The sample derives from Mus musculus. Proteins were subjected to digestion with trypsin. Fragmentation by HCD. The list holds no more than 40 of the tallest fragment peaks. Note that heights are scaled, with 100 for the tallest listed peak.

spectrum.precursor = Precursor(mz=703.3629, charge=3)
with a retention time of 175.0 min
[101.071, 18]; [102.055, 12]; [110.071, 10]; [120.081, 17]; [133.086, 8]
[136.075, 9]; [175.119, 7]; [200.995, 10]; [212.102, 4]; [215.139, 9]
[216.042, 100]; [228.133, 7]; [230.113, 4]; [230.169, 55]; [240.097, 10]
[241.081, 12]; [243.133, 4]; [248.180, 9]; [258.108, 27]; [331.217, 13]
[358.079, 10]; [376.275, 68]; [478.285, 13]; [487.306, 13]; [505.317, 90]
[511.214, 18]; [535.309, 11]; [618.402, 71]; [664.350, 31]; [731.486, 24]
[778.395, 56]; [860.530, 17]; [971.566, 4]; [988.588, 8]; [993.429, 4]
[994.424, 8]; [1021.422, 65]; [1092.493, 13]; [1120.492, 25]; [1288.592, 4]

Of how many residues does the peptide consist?
A total of 13 residues.

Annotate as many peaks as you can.
* 376.275 = y1 +K(tmt)
* 505.317 = y2 +E
* 618.402 = y3 +L
* 731.486 = y4 +L
* 860.530 = y5 +E
* 988.588 = y6 +Q
* 331.217 = b1 +(tmt)-T
* 478.285 = b2 +F
* 535.309 = b3 +G
* 664.350 = b4 +E
* 778.395 = b5 +N
* 1021.422 = b6 +Y(ph)
* 1120.492 = b7 +V
* 487.306 = y2-H2O
* 971.566 = y6-NH3
* 993.429 = a6
* 1092.493 = a7
* 215.139 = int EL-CO
* 228.133 = int VQ
* 230.113 = int QE-CO
* 240.097 = int QE-H2O
* 243.133 = int EL
* 258.108 = int QE
* 358.079 = int NY(ph)
* 101.071 = Q immonium
* 102.055 = E immonium
* 120.081 = F immonium
* 136.075 = Y immonium
* 216.042 = Y(ph) immonium
* 230.169 = intact tag

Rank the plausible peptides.
(tmt)-TFGENY(ph)VQELLEK(tmt) - 0.99

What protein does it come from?
Pyridoxal phosphate homeostasis protein (Plpbp, Q9Z2Y8), residues 64 to 76.

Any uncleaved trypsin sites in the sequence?
Zero missed sites.

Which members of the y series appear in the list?
y1, y2, y3, y4, y5 and y6.